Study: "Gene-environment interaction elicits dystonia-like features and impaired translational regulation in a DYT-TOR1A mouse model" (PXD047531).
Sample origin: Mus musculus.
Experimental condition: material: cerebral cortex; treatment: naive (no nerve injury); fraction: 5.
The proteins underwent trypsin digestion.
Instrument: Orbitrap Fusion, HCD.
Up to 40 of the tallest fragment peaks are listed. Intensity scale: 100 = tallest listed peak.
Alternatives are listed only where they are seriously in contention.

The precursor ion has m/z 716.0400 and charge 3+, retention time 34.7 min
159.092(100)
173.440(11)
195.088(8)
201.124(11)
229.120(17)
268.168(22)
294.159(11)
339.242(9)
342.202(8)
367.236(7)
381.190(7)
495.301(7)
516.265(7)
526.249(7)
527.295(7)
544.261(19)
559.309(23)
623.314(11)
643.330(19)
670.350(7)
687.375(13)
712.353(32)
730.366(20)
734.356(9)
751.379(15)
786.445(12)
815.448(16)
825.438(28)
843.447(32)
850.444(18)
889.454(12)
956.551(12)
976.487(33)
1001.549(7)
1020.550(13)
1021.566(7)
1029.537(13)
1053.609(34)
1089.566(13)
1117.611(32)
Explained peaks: {"imm(W)": 159.092, "b2": 195.088, "internal SL": 201.124, "internal PGL": 268.168, "b3": 294.159, "internal PGLV": 367.236, "b4": 381.190, "internal PGLVQ": 495.301, "a5": 516.265, "b5-H2O": 526.249, "b5": 544.261, "y10(2+)": 559.309, "y5": 623.314, "b6": 643.330, "y6-CH4SO": 687.375, "b7-H2O": 712.353, "b7": 730.366, "y6-NH3": 734.356, "y6": 751.379, "y7-CH4SO": 786.445, "a8": 815.448, "b8-H2O": 825.438, "b8": 843.447, "y7": 850.444, "y9-CH4SO": 956.551, "y9": 1020.550, "b9": 1029.537, "y10-CH4SO": 1053.609, "y10": 1117.611}
Rank 1: HGVSYVSLWPGLVQTEM[Oxidation]VK
Probability: 0.99
Modifications: oxidation on M17; Calculated mass: 2145.0929 Da; Matched intensity: 81%; Bonds covered: 12 of 18; Protein: Dehydrogenase/reductase SDR family member 1 (Dhrs1, Q99L04); Residues: 184-202; Protein's organism: Mus musculus; Precursor neutral mass: 2145.098 Da; Order not fixed by the main ion series: H1-G2, G11-L12, T15-K19